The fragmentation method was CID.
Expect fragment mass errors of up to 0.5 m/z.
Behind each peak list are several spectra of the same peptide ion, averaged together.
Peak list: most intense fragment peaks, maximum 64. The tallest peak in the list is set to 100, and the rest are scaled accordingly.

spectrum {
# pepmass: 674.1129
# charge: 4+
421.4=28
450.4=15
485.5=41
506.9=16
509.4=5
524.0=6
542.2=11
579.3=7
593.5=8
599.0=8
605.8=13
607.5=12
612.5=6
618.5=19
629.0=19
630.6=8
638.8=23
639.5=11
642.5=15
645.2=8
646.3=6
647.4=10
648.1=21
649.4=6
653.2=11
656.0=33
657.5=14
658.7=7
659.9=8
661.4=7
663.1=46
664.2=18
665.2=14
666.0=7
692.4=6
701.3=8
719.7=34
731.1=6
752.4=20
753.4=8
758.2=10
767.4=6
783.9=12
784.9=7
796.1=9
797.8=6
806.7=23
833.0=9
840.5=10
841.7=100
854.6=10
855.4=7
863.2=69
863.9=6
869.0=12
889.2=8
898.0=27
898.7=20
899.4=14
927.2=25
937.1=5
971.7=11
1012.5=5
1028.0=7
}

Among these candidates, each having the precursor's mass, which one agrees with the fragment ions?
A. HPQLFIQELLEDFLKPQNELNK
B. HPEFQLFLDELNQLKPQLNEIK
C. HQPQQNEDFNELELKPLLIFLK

B, sequence HPEFQLFLDELNQLKPQLNEIK. Matched b and y ions stand at 6 for A, 25 for B and 6 for C.

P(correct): 0.99
Assigned peaks: 421.4: y(7)^2, 450.4: b(7)^2, 485.5: y(8)^2, 506.9: b(8)^2, 629.0: b(10)^2, 663.1: y(11)^2, 719.7: y(12)^2, 752.4: b(6), 753.4: b(6) M+1, 783.9: y(13)^2, 841.7: y(14)^2 or y(7), 863.2: b(14)^2, 898.0: y(15)^2, 899.4: b(7), 927.2: b(15)^2, 971.7: y(16)^2, 1012.5: b(8), 1028.0: y(17)^2